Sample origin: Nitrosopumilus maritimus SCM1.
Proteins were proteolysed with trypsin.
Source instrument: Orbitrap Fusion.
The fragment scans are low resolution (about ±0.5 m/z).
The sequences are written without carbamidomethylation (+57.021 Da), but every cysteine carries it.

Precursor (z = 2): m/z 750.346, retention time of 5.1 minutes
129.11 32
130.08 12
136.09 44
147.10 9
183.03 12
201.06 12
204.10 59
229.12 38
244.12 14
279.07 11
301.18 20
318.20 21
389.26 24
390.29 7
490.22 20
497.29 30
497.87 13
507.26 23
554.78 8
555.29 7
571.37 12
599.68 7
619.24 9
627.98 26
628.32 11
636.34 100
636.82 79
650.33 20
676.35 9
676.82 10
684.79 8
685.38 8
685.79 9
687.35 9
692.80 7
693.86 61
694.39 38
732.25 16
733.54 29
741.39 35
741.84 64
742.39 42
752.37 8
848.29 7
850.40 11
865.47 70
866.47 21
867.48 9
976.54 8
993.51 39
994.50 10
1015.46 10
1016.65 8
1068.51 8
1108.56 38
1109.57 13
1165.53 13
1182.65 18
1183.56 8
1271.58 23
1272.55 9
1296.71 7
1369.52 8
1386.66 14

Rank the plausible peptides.
IDYDKNTCTANGK [very high, 99%]

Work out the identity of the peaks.
y1-18 = 129.11, immonium Y = 136.09, y1 = 147.10, a2 = 201.06, y2 = 204.10, b2 = 229.12, y3-17 = 301.18, y3 = 318.20, y4 = 389.26, y4 13C = 390.29, y5 = 490.22, y9(2+) = 497.29, b4 = 507.26, y10(2+) = 554.78, y11(2+) = 636.34, y6 = 650.33, y12-18(2+) = 684.79, y12(2+) = 693.86, prec-18(2+) = 741.84, y8-17 = 848.29, b7 = 850.40, y8 = 865.47, y8 13C = 866.47, y9-17 = 976.54, y9 = 993.51, y9 13C = 994.50, y10 = 1108.56, y10 13C = 1109.57, b10-17 = 1165.53, b10 = 1182.65, b10 13C = 1183.56, y11 = 1271.58, y11 13C = 1272.55, b11 = 1296.71, y12-17 = 1369.52, y12 = 1386.66

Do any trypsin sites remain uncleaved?
Total missed: 1 (after K5).

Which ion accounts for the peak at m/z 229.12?
It is b2 at m/z 229.12: the first 2 residues (ID), charge 1+.

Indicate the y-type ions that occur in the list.
y1, y2, y3, y4, y5, y6, y8, y9, y10, y11 and y12.

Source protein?
pyruvate, phosphate dikinase (Nmar_0951, A9A2D6), residues 479 to 491.